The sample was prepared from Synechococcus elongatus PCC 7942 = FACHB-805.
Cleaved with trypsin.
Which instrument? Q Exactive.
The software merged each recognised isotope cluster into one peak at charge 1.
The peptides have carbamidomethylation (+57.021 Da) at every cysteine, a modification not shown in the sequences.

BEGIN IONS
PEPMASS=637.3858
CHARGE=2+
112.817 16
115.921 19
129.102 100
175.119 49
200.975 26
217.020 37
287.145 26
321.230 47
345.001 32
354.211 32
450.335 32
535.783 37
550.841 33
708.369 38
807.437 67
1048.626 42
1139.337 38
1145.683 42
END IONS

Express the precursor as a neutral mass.
M = (m/z − 1.00728) × 2 = 1272.757 Da.

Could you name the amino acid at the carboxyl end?
The residue is arginine (R).

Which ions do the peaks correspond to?
175.119 y1+
321.230 b3-H2O+
708.369 y6+
807.437 y7+
1048.626 y9+

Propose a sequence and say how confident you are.
* KPLKVEGFLSR: 99%